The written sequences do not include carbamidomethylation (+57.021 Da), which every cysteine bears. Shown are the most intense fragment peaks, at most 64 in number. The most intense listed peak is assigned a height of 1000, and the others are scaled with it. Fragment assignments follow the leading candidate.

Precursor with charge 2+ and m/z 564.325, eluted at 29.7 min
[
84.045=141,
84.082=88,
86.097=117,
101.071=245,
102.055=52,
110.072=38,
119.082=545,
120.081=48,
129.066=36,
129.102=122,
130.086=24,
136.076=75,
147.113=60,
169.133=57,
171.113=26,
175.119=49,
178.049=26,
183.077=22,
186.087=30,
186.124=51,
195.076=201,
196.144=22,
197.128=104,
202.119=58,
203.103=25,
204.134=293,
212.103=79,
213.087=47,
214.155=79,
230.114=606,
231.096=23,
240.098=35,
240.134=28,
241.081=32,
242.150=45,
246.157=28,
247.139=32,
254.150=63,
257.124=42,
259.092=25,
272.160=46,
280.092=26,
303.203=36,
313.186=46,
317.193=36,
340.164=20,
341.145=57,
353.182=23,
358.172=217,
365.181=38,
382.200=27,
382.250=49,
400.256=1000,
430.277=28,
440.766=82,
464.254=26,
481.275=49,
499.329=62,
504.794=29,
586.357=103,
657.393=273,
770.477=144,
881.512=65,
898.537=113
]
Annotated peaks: 84.05 is Q-NH3 immonium, 84.08 is K-NH3 immonium, 86.10 is L/I immonium, 101.07 is Q immonium, 129.10 is y1-H2O, 130.09 is y1-NH3, 147.11 is y1, 169.13 is VP-CO internal, 186.12 is y2-H2O, 197.13 is VP internal, 202.12 is a2, 204.13 is y2, 212.10 is b2-H2O, 213.09 is b2-NH3, 214.16 is QI-CO internal, 230.11 is b2, 242.15 is QI internal, 254.15 is PVG internal, 257.12 is QQ internal, 272.16 is IAS internal, 303.20 is y3, 313.19 is QIA internal, 340.16 is b3-H2O, 341.15 is b3-NH3, 358.17 is b3, 400.26 is y4, 440.77 is y9-H2O 2+, 499.33 is y5, 504.79 is y10-H2O 2+, 586.36 is y6, 657.39 is y7, 770.48 is y8, 881.51 is y9-NH3, 898.54 is y9
Best match: TQQIASVPVGK
Reliability: 99%
Modifications: none
Chemical formula: C49H86N14O16
Monoisotopic mass: 1126.6346 Da
Intensity explained: 73%
Cleavages seen: 9 of 10
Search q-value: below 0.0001
Protein match: ATP synthase subunit alpha (atpA, Q1CWT2)
Protein positions: 91-101
Taxon: Myxococcus xanthus

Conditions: Source species: Myxococcus xanthus DK 1622. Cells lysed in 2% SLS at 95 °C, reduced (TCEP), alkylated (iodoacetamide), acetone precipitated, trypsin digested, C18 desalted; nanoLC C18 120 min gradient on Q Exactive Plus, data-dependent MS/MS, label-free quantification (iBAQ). The sample: strain: DK1622 derivative. The proteins underwent trypsin digestion.